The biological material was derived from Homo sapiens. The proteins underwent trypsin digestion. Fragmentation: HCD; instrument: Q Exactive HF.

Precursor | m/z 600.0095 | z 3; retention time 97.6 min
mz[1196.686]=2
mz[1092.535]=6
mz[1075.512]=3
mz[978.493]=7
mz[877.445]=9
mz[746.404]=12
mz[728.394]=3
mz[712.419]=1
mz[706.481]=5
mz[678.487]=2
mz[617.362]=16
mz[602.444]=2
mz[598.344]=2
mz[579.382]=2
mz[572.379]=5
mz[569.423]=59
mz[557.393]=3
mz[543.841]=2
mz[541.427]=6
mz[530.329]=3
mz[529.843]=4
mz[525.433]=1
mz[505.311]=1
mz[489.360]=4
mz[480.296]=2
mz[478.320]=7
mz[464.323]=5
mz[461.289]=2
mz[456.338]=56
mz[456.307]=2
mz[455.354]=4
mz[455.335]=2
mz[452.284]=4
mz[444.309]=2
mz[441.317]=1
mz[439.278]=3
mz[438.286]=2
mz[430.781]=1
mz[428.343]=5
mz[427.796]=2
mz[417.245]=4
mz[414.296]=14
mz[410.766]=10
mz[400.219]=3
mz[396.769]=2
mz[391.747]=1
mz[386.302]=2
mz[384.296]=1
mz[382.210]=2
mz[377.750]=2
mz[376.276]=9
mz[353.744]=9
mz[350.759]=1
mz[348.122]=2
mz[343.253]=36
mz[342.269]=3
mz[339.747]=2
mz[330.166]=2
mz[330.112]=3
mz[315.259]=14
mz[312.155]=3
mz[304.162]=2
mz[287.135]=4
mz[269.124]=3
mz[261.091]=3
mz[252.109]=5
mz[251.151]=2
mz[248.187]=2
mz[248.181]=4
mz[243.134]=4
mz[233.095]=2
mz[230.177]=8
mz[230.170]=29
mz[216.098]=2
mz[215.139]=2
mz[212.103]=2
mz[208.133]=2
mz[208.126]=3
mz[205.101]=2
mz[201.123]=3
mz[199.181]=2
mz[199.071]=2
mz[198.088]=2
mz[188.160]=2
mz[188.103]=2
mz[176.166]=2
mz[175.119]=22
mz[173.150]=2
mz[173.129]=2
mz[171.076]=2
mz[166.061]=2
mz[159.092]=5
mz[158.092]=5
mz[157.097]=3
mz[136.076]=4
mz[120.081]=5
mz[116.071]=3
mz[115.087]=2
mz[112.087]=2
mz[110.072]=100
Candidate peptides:
  (+229.16)-IILHNTMESLLER, 99%
Theoretical neutral mass: 1797.0021 Da
Precursor error: +2.5 ppm
Intensity explained: 74%
Bonds covered: 12 of 12
From protein: Synaptobrevin homolog YKT6 (YKT6, O15498)
Protein positions: 151-163
Protein's organism: Homo sapiens
Residues whose order the peaks leave open: none
Fragment matches: 175.119 y1 +R | 304.162 y2 +E | 417.245 y3 +L | 530.329 y4 +L | 617.362 y5 +S | 746.404 y6 +E | 877.445 y7 +M | 978.493 y8 +T | 1092.535 y9 +N | 343.253 b1 +(+229.16)-I | 456.338 b2 +I | 569.423 b3 +L | 706.481 b4 +H | 353.744 b4 2+ | 410.766 b5 2+ +N | 461.289 b6 2+ +T | 158.092 y1-NH3 | 287.135 y2-NH3 | 400.219 y3-NH3 | 1075.512 y9-NH3 | 452.284 b6-H2O 2+ | 315.259 a1 | 428.343 a2 | 541.427 a3 | 678.487 a4 | 173.129 int SL-CO | 188.103 int NT-CO | 198.088 int NT-H2O | 201.123 int SL | 205.101 int TM-CO | 215.139 int LE-CO | 216.098 int NT | 233.095 int TM | 243.134 int LE | 251.151 int LH | 252.109 int HN | 261.091 int ME | 312.155 int ESL-H2O | 330.112 int MES-H2O | 330.166 int ESL | 348.122 int MES | 110.072 immonium H | 112.087 immonium R-NH3 | 230.170 whole tag